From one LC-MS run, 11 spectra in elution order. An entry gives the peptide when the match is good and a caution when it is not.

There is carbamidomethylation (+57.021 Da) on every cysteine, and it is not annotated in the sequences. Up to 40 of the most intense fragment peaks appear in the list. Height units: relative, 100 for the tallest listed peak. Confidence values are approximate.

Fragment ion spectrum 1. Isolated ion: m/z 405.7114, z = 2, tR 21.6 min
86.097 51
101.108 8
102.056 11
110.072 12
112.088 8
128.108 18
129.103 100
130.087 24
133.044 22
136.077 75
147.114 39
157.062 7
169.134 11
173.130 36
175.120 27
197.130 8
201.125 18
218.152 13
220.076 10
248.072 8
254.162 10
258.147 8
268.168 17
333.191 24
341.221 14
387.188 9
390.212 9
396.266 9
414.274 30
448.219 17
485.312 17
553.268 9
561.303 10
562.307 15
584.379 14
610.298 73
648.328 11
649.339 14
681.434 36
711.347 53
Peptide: VTGYNTR 0.98
Formula: C34H55N11O12
Theoretical neutral mass: 809.4032 Da
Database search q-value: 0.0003
Measured neutral mass: 809.408 Da
Order not fixed by the main ion series: N5-T6
Peaks accounted for:
imm(R-NH3) 112.088
imm(Y) 136.077
a(2) 173.130
y(1) 175.120
b(2) 201.125
b(3) 258.147
y(3) 390.212
y(5) 610.298
y(6) 711.347
Probable second peptide in the scan: KPVAPVAK (2+), giving y(1) 147.114, y(2) 218.152, b(4) 396.266, y(4) 414.274, y(5) 485.312, y(6) 584.379, y(7) 681.434

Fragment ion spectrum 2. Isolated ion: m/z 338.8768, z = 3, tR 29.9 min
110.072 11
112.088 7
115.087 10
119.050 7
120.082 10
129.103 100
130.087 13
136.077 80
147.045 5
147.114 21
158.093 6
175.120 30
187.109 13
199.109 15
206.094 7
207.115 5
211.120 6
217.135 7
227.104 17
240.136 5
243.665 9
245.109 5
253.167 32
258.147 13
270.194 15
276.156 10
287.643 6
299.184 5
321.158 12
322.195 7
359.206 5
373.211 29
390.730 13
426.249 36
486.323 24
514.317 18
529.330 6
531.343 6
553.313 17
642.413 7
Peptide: LRPFKPEK 0.99
Formula: C48H79N13O11
Theoretical neutral mass: 1013.6022 Da
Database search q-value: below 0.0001
Measured neutral mass: 1013.609 Da
Order not fixed by the main ion series: L1-R2, P3-F4
Peaks accounted for:
imm(R-NH3) 112.088
imm(F) 120.082
y(1)-H2O 129.103
y(1)-NH3 130.087
y(1) 147.114
b(3)-H2O 2+ 175.120
y(3) 2+ 187.109
b(2)-NH3 253.167
y(2)-H2O 258.147
b(2) 270.194
y(2) 276.156
y(3) 373.211
b(7)-NH3 2+ 426.249
a(4) 486.323
b(4) 514.317
int RPFK 529.330
b(5) 642.413

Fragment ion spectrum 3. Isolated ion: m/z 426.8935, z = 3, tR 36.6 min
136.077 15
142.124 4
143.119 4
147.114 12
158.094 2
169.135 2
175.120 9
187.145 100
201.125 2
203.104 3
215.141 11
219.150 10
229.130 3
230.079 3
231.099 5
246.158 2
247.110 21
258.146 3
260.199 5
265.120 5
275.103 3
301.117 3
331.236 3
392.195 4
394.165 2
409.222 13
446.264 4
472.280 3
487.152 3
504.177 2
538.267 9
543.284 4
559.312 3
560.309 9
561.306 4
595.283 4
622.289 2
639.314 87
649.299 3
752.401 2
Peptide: FVETDKSPVEK 0.90
Formula: C57H91N13O20
Theoretical neutral mass: 1277.6503 Da
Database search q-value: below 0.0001
Protein match: Eukaryotic translation initiation factor 3 subunit A (A0A8R2APM8)
Measured neutral mass: 1277.659 Da
Order not fixed by the main ion series: F1-K6, P8-E10
Peaks accounted for:
y(1) 147.114
a(2) 219.150
b(2)-H2O 229.130
y(2)-H2O 258.146
y(4) 472.280
y(5) 559.312

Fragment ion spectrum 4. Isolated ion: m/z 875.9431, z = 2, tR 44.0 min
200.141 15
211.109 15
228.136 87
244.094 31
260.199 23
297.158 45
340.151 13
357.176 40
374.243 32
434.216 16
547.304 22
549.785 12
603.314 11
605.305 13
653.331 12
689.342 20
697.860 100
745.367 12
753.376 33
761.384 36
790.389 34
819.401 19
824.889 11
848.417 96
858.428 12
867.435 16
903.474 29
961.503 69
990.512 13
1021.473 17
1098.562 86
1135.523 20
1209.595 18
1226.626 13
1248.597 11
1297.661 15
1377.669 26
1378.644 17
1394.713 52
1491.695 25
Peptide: INEPAQHLSGTNDNIK 0.99
Formula: C73H119N23O27
Theoretical neutral mass: 1749.8646 Da
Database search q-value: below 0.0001
Measured neutral mass: 1749.872 Da
Order not fixed by the main ion series: G10-T11, N12-D13, I15-K16
Peaks accounted for:
a(2) 200.141
b(2)-NH3 211.109
b(2) 228.136
int NE 244.094
y(2) 260.199
int PAQ 297.158
b(3)-NH3 340.151
b(3) 357.176
y(3) 374.243
int PAQH 434.216
int PAQHL 547.304
y(10) 2+ 549.785
y(5) 603.314
y(11)-NH3 2+ 605.305
b(6) 653.331
y(13)-NH3 2+ 689.342
y(13) 2+ 697.860
y(14)-H2O 2+ 753.376
y(7) 761.384
b(7) 790.389
y(15) 2+ 819.401
y(8) 848.417
parent-NH3 2+ 867.435
b(8) 903.474
y(9) 961.503
b(9) 990.512
y(10) 1098.562
y(11)-NH3 1209.595
y(11) 1226.626
y(12) 1297.661
y(13) 1394.713
b(14) 1491.695

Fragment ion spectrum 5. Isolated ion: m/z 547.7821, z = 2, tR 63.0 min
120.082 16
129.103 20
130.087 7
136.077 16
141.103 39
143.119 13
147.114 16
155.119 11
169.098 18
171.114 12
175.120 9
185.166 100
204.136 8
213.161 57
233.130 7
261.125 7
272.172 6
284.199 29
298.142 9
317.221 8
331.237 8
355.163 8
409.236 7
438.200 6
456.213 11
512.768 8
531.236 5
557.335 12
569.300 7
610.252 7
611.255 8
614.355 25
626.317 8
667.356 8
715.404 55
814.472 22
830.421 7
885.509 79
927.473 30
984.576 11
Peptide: APPYYADLGK 0.90
Formula: C52H75N11O15
Theoretical neutral mass: 1093.5444 Da
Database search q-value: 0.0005
Protein match: Voltage-dependent anion-selective channel protein 3 (101739703, A0A8R2APP9)
Measured neutral mass: 1093.550 Da
Order not fixed by the main ion series: A1-P2, P3-D7
Peaks accounted for:
y(1)-H2O 129.103
y(1)-NH3 130.087
imm(Y) 136.077
a(2) 141.103
y(1) 147.114
b(2) 169.098
y(2) 204.136
y(3) 317.221

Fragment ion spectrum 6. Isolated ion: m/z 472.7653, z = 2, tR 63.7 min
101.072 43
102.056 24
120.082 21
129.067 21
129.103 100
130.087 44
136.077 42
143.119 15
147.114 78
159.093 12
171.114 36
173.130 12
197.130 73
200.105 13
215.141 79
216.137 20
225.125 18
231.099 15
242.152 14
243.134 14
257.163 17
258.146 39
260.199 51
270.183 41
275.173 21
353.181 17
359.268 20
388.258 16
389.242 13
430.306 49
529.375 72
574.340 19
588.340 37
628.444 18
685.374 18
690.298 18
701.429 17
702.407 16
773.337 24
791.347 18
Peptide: EIQWIQK 0.99
Formula: C44H69N11O12
Theoretical neutral mass: 943.5127 Da
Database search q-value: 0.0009
Protein match: Nidogen (100286769, A0A8R2G7Q2)
Measured neutral mass: 943.516 Da
Order not fixed by the main ion series: E1-I2
Peaks accounted for:
imm(Q) 101.072
a(1) 102.056
y(1)-H2O 129.103
y(1)-NH3 130.087
y(1) 147.114
imm(W) 159.093
a(2) 215.141
b(2)-H2O 225.125
b(2) 243.134
y(2)-H2O 257.163
y(2)-NH3 258.146
y(2) 275.173
b(3)-H2O 353.181
y(3) 388.258
y(4) 574.340
y(5)-NH3 685.374
Probable second peptide in the scan: SKTEEDTVVAVLK (3+), giving b(2) 216.137, y(2) 260.199, y(3) 359.268, y(4) 430.306, y(5) 529.375, y(6) 628.444, b(6) 690.298, b(7) 791.347

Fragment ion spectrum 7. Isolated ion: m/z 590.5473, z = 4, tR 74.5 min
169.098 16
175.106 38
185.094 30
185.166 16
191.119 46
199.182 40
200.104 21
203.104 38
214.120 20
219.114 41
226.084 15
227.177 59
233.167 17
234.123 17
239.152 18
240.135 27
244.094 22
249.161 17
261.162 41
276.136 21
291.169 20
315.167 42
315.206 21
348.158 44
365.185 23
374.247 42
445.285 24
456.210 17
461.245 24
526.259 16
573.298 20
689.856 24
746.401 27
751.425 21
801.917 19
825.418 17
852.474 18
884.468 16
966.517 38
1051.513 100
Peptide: TTENFFQLAQKPEGEGYKGSK 0.90
Formula: C105H159N27O35
Theoretical neutral mass: 2358.1492 Da
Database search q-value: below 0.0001
Measured neutral mass: 2358.160 Da
Order not fixed by the main ion series: E3-Q7, A9-K11, P12-E13, G14-K18, G19-K21
Peaks accounted for:
b(2)-H2O 185.094
b(2) 203.104
int GEG-H2O 226.084
int GEG 244.094
y(3) 291.169
y(10) 2+ 526.259
y(13) 2+ 689.856
y(14) 2+ 746.401
y(15)-NH3 2+ 801.917
y(8) 825.418
y(10) 1051.513

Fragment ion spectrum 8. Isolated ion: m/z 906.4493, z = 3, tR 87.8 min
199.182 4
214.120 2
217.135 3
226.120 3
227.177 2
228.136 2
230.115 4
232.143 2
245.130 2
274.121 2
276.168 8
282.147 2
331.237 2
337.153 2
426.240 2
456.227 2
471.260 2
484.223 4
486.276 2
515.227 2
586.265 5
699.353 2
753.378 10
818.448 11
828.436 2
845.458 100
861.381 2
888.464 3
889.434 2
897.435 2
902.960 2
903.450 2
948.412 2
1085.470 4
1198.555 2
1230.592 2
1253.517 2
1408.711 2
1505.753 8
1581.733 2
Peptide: GSVNLVDNNPTTPPLIHSGYYSDTR 0.90
Formula: C118H181N33O41
Theoretical neutral mass: 2716.3093 Da
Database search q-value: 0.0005
Protein match: Glucose-methanol-choline oxidoreductase N-terminal domain-containing protein (A0A8R2LYU6)
Measured neutral mass: 2716.326 Da
Order not fixed by the main ion series: G1-L5, V6-N9, P10-T12, P14-L15, G19-D23, T24-R25
Peaks accounted for:
b(3)-H2O 226.120
y(2) 276.168
b(5) 471.260
y(13) 2+ 753.378
y(7) 861.381
y(16) 2+ 902.960
y(8) 948.412
y(9) 1085.470
y(10) 1198.555
y(12) 1408.711
y(13) 1505.753

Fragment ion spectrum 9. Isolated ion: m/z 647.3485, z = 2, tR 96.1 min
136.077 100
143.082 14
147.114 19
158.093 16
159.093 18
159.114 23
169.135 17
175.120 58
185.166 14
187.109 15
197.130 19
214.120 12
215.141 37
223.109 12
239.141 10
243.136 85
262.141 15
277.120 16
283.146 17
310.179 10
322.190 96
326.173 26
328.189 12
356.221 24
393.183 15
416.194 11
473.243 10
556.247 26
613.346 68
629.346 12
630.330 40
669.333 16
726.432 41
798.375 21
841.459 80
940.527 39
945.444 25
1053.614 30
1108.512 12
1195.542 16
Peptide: AAAACYIDLVVK 0.45
Measured neutral mass: 1292.682 Da
Peaks accounted for:
imm(Y) 136.077
b(2) 143.082
y(1) 147.114
b(3) 214.120
Probable second peptide in the scan: VSYFEIYMDK (2+), giving b(2) 187.109, y(2) 262.141, y(3) 393.183, y(4) 556.247, y(6) 798.375, y(7) 945.444, y(9) 1195.542

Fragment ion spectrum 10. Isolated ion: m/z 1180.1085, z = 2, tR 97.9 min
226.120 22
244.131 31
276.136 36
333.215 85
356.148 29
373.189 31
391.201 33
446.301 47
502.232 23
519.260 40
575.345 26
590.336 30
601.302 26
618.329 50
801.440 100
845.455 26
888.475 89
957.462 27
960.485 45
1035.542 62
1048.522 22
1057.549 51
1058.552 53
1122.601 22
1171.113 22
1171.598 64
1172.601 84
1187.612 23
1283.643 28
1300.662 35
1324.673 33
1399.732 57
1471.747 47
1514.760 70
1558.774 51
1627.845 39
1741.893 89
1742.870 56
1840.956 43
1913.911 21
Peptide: DKFQVNLDVQHFSPEEISVK 0.99
Formula: C106H163N27O34
Theoretical neutral mass: 2358.1856 Da
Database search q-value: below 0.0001
Measured neutral mass: 2358.202 Da
Order not fixed by the main ion series: P14-E15, S18-K20
Peaks accounted for:
b(2)-H2O 226.120
b(2) 244.131
int FQ 276.136
y(3) 333.215
int PEE 356.148
b(3)-H2O 373.189
b(3) 391.201
y(4) 446.301
b(4)-NH3 502.232
b(4) 519.260
y(5) 575.345
a(5) 590.336
b(5)-NH3 601.302
b(5) 618.329
y(7) 801.440
b(7) 845.455
y(8) 888.475
b(16) 2+ 957.462
b(8) 960.485
y(9) 1035.542
b(18)-H2O 2+ 1048.522
y(18) 2+ 1058.552
y(19) 2+ 1122.601
parent-H2O 2+ 1171.113
parent-NH3 2+ 1171.598
y(10) 1172.601
b(10) 1187.612
y(11)-NH3 1283.643
y(11) 1300.662
b(11) 1324.673
y(12) 1399.732
b(12) 1471.747
y(13) 1514.760
b(13) 1558.774
y(14) 1627.845
y(15) 1741.893
y(16) 1840.956
b(16) 1913.911

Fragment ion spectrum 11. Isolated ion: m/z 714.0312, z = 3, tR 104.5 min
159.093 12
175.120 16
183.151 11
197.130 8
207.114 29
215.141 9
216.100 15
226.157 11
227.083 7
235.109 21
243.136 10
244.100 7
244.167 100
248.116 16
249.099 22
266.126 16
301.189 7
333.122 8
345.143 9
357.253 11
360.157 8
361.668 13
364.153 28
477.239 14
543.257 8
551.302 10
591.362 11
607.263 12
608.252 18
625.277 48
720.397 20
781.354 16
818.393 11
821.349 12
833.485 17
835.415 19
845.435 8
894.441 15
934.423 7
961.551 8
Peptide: QHPDFPITNEQLEAYIPK 0.99
Formula: C98H146N24O30
Theoretical neutral mass: 2139.0637 Da
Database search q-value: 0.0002
Measured neutral mass: 2139.072 Da
Order not fixed by the main ion series: Q1-H2, P3-F5, T8-Q11, E13-Y15, P17-K18
Peaks accounted for:
int IT-H2O 197.130
int AY-CO 207.114
int IT 215.141
int TN 216.100
y(2)-H2O 226.157
int AY 235.109
int LE 243.136
y(2) 244.167
b(2)-H2O 248.116
b(2)-NH3 249.099
b(2) 266.126
int TNE 345.143
y(3) 357.253
int PDF 360.157
b(6) 2+ 361.668
int EAY 364.153
int LEAY 477.239
b(5)-H2O 607.263
b(5)-NH3 608.252
b(5) 625.277
y(6) 720.397
b(7)-NH3 818.393
y(7) 833.485
b(7) 835.415

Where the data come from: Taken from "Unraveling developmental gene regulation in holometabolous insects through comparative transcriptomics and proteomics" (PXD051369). The sample analysed here came from Bombyx mori. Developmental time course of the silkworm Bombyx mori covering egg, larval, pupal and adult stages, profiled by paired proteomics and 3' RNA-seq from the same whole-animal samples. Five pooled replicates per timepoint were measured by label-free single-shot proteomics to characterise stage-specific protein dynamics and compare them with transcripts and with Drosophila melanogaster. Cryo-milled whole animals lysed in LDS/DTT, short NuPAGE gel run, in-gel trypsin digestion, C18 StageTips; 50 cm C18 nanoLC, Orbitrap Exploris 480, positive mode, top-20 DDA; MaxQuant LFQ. Conditions of this sample: material: whole animal; time: egg, freshly laid (white); stage: egg. The protease used was trypsin. MS2 spectra: HCD, acquired on Orbitrap Exploris 480.